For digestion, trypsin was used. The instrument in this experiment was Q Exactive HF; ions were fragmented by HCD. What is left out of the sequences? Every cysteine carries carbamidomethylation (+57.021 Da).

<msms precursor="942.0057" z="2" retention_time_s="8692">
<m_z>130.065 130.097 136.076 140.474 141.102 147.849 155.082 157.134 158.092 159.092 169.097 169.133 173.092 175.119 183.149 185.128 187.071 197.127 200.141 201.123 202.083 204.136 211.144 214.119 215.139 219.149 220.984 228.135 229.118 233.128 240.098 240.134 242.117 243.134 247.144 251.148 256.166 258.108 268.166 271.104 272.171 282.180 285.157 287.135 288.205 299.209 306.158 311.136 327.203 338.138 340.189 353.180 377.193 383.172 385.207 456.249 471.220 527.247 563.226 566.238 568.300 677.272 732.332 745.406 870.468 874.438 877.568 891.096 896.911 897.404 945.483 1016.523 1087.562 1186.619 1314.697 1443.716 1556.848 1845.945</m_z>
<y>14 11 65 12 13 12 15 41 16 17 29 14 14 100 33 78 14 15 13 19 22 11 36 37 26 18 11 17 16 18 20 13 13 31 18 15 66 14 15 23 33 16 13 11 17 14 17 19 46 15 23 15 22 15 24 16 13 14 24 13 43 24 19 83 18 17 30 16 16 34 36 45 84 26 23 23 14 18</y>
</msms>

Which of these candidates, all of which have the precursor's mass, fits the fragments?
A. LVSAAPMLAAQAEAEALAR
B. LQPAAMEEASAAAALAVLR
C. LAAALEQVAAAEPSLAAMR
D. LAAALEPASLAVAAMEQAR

Option: C; peptide: LAAALEQVAAAEPSLAAMR.

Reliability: 99%
Identified fragments:
* 157.134 = a2
* 158.092 = y1-NH3
* 175.119 = y1
* 185.128 = b2
* 214.119 = int. AAA
* 256.166 = b3
* 299.209 = a4
* 306.158 = y2
* 327.203 = b4
* 377.193 = y3
* 385.207 = int. AALE
* 745.406 = y7
* 874.438 = y8
* 945.483 = y9
* 1016.523 = y10
* 1087.562 = y11
* 1186.619 = y12
* 1314.697 = y13
* 1443.716 = y14